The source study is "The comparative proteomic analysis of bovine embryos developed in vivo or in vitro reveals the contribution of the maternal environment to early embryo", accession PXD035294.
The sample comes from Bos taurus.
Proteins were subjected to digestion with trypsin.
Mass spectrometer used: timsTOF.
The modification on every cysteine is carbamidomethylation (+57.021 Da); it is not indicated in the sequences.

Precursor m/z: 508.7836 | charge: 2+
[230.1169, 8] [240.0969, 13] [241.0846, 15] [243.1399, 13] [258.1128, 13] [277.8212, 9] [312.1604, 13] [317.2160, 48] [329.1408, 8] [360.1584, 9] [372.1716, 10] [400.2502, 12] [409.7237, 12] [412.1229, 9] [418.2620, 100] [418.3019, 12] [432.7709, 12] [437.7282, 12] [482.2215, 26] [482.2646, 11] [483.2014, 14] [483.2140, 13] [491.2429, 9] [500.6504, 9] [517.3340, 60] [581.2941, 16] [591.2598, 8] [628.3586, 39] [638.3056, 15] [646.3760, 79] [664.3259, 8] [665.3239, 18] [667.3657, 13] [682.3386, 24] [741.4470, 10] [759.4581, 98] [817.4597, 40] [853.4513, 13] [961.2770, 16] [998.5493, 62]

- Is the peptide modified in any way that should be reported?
  The answer is no.

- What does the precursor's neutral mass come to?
  Subtract 1.00728 from the m/z and multiply the result by 2: 1015.553 Da.

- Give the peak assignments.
  317.2160 → y3 +LGK
418.2620 → y4 +T
517.3340 → y5 +V
646.3760 → y6 +E
759.4581 → y7 +I
258.1128 → b2 +QE
400.2502 → y4-H2O
628.3586 → y6-H2O
741.4470 → y7-H2O
240.0969 → b2-H2O
241.0846 → b2-NH3
482.2215 → b4-H2O
483.2140 → b4-NH3
581.2941 → b5-H2O
682.3386 → b6-H2O
230.1169 → a2

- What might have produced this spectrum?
  - QEIEVTLGK - 0.99

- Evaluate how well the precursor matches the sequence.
  Calc. m/z 508.7848, error -2.3 ppm.

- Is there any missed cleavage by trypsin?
  No missed sites.

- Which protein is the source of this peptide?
  Microtubule-associated protein 4 (MAP4, P36225), residues 471 to 479.